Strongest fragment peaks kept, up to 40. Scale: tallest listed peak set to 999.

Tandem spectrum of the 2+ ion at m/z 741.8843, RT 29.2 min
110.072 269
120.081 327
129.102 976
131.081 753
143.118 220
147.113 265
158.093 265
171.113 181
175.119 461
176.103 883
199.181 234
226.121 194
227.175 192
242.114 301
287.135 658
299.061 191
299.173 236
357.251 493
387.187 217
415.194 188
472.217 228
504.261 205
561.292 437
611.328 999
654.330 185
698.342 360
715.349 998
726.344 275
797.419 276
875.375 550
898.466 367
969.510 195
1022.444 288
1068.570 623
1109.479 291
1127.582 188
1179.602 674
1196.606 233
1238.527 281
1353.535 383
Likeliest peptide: (+57.02)-TQQGLSLHGVEEK (prob. 65%); alternatively another sequence or form (prob. 35%)
Interpreted peaks: 129.102 is y1-H2O; 131.081 is a1; 1179.602 is y11-NH3; 287.135 is b2; 1068.570 is y10; 561.292 is y5; 898.466 is y8; 698.342 is y6; 110.072 is Imm-H; 147.113 is y1; 299.173 is internal QGL; 472.217 is b4; 387.187 is y3-H2O; 504.261 is y4; 415.194 is b3; 654.330 is b6-H2O

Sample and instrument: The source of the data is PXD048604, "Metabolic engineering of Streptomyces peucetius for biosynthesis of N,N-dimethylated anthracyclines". The sample comes from Streptomyces peucetius subsp. caesius. Cleaved with trypsin. The instrument was Q Exactive HF, and the fragmentation method was HCD.